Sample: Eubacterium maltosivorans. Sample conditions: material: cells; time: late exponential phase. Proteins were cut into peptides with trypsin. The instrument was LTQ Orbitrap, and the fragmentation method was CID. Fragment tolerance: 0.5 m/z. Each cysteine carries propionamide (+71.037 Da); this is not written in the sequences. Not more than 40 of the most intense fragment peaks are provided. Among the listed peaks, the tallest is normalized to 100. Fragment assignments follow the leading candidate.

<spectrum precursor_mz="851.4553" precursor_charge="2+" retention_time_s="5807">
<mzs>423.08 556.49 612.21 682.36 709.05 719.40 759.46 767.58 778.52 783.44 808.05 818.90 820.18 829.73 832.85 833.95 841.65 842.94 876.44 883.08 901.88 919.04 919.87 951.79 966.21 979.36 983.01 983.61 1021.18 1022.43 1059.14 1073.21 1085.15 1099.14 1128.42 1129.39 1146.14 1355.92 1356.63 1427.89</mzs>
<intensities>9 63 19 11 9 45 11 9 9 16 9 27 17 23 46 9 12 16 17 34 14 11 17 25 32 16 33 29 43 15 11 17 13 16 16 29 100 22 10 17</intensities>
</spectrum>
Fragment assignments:
- y5 or b5, 556.49
- y6, 719.40
- y13^2+, 759.46
- y7, 832.85
- y7 13C, 833.95
- b9, 983.61
- b12, 1356.63
- b13, 1427.89
Top candidate: AIEELNEALYPIAQK
Estimated probability: 99%
Not ruled out: none in contention
Formula: C77H124N18O25
Error: -1.4 ppm
Share of listed intensity explained: 26%
Backbone bonds with an ion: 5 of 14
Protein: Chaperone protein DnaK (dnaK, A0A4P9CEY8)
Location: 560-574
Measured neutral mass: 1700.896 Da
Order not shown by the fragments: A1-I2, E3-A8, Y10-I12, Q14-K15